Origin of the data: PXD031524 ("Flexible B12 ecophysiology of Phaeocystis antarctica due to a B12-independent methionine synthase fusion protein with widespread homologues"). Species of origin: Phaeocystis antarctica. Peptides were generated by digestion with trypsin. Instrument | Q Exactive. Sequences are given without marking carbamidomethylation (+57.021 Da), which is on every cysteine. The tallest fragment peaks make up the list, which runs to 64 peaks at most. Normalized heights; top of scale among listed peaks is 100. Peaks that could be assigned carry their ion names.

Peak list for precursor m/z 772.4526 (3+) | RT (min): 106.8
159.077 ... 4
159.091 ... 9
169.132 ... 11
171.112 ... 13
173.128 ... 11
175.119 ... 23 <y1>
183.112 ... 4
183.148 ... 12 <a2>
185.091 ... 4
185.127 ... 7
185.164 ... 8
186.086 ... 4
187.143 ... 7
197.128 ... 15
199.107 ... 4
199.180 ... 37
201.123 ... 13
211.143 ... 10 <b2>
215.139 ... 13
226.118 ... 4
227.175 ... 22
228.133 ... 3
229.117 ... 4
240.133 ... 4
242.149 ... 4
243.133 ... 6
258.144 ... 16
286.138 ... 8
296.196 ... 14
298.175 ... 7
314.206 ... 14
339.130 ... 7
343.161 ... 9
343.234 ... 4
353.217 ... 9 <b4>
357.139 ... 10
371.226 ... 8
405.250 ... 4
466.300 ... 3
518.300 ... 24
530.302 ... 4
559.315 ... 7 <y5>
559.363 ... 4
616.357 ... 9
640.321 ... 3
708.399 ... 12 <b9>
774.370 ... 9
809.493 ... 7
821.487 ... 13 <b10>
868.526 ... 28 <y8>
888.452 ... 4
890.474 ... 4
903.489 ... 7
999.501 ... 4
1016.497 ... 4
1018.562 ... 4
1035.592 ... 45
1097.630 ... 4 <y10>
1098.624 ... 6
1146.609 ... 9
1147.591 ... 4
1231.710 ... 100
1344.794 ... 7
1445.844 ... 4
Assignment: IPAAVGGAALVGQLTQPLVVGLDR [0.90]
PTMs: none
Molecular formula: C104H179N29O30
Precursor error: -0.6 ppm
Matched intensity: 17%
Order taken from the database: I1-P2, V5-A9, V11-L14, T15-Q16, P17-V19, V20-D23